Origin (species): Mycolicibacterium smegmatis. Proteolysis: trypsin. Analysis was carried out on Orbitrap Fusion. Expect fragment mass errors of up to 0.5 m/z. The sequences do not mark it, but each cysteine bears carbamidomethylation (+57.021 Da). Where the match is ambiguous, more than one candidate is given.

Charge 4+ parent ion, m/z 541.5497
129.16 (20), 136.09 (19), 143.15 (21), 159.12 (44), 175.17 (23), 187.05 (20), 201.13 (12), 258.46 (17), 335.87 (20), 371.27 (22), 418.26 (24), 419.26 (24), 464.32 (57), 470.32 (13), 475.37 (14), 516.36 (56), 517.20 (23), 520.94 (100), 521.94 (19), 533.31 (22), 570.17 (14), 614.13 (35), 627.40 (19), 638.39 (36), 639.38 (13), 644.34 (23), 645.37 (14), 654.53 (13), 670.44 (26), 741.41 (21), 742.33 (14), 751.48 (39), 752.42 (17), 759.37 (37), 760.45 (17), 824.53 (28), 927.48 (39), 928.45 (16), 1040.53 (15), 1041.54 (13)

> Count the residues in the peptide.
Residues: 21.

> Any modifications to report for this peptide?
The answer is no.

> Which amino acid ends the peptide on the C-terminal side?
Arginine [R].

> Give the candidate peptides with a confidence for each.
LKDLPSLGISVLGEAHDTAAR
ID confidence: 99%
Other possibilities: none

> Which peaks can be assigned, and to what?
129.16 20 ?
136.09 19 ?
143.15 21 ?
159.12 44 y3^2
175.17 23 y1
187.05 20 ?
201.13 12 ?
258.46 17 ?
335.87 20 y6^2
371.27 22 y7^2
418.26 24 y4
419.26 24 ?
464.32 57 y9^2
470.32 13 b4
475.37 14 ?
516.36 56 ?
517.20 23 ?
520.94 100 y10^2
521.94 19 ?
533.31 22 y5
570.17 14 y11^2
614.13 35 y12^2
627.40 19 ?
638.39 36 b13-H2O^2
639.38 13 ?
644.34 23 ?
645.37 14 ?
654.53 13 b6
670.44 26 y6 or y13^2
741.41 21 y7
742.33 14 ?
751.48 39 ?
752.42 17 ?
759.37 37 ?
760.45 17 ?
824.53 28 b8
927.48 39 y9
928.45 16 y9 iso1
1040.53 15 y10
1041.54 13 y10 iso1

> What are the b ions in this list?
b4, b6 and b8.

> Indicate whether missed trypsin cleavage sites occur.
The chain stayed uncut after K2, which makes 1.

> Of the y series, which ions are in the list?
y1, y3, y4, y5, y6, y7, y9, y10, y11 and y12.